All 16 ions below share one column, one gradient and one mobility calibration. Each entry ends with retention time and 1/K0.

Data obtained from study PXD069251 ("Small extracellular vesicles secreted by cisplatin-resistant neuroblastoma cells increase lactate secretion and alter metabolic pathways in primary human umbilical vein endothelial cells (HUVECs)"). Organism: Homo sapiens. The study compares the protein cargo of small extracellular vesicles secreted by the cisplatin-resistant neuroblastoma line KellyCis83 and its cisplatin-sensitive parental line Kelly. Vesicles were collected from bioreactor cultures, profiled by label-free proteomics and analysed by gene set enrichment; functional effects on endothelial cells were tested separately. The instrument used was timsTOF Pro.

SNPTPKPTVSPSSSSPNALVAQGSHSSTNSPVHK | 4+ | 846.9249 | 18.7 min | 1.035
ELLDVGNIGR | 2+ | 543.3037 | 32.8 min | 0.853
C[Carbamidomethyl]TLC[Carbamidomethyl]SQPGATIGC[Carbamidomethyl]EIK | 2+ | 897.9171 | 26.5 min | 1.103
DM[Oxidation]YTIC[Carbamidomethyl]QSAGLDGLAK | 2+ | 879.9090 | 33.7 min | 1.082
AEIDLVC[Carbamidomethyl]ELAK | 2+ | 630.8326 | 38.6 min | 0.925
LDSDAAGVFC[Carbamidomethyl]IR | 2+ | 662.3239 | 34.6 min | 0.936
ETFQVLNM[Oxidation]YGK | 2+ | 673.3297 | 29.3 min | 0.949
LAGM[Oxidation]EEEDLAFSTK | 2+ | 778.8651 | 27.7 min | 1.011
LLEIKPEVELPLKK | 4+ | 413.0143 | 34.0 min | 0.752
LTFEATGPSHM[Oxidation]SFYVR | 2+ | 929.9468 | 29.6 min | 1.158
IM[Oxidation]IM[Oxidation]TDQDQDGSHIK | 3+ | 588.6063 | 15.5 min | 0.822
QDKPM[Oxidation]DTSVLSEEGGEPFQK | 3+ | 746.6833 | 24.8 min | 0.878
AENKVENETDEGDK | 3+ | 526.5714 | 7.8 min | 0.754
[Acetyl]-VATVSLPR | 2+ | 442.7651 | 29.1 min | 0.776
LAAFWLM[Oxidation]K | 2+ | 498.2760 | 37.6 min | 0.814
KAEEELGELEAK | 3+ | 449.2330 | 17.4 min | 0.731